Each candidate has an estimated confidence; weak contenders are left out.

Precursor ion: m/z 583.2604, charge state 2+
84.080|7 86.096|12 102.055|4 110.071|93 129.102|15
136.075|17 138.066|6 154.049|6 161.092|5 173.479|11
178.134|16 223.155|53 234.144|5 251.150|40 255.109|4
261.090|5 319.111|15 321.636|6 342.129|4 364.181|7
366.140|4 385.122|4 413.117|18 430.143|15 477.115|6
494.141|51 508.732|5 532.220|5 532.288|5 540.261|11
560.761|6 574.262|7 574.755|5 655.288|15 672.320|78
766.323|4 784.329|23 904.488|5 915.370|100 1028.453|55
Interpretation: HLMEDRAYM
Probability: 99%
Elemental formula: C49H76N14O15S2
Theoretical neutral mass: 1164.5056 Da
Mass error: +0.6 ppm
Cleavages seen: 6 of 8
Source protein: Tuberin (TSC2, P49815)
Position in protein: 278-286
Assigned peaks:
- Imm-L/I, 86.096
- Imm-E, 102.055
- Imm-H, 110.071
- Imm-Y, 136.075
- a2, 223.155
- b2, 251.150
- int ME, 261.090
- b3-H2O, 364.181
- b8²⁺, 508.732
- int MEDR, 532.220
- y4, 540.261
- y5, 655.288
- y6-H2O, 766.323
- y6, 784.329
- y7, 915.370
- y8, 1028.453

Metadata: Sample source (organism): Homo sapiens. Protease: none. The mass spectrometer used was Orbitrap Fusion, with HCD as the fragmentation method.